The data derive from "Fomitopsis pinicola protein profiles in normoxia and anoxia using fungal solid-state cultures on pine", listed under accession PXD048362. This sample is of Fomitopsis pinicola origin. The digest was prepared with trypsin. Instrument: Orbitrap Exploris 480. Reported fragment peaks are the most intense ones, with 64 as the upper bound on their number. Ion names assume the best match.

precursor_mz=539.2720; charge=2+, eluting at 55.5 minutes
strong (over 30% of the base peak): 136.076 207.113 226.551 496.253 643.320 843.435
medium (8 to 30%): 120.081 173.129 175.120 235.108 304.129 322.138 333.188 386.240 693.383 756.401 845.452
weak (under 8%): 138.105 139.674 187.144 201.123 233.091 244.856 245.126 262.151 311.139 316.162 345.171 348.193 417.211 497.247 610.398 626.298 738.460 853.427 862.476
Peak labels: 120.081: imm(F), 136.076: imm(Y), 173.129: SL-CO internal, 175.120: y1, 201.123: SL internal, 207.113: a2, 235.108: b2, 245.126: y2-NH3, 262.151: y2, 304.129: b3-H2O, 311.139: FY internal, 316.162: y3-NH3, 322.138: b3, 333.188: y3, 348.193: SLF internal, 417.211: b4-H2O, 496.253: y4, 626.298: y5-NH3, 643.320: y5, 756.401: y6, 843.435: y7
Ranked matches:
- AYSLFYASR (99%)
Modified residues: none; Monoisotopic mass: 1076.5291 Da; Error: +0.3 ppm; Share of listed intensity explained: 81%; Bonds covered: 7 of 8; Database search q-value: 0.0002; Observed mass: 1076.529 Da; Order not fixed by the main ion series: A1-Y2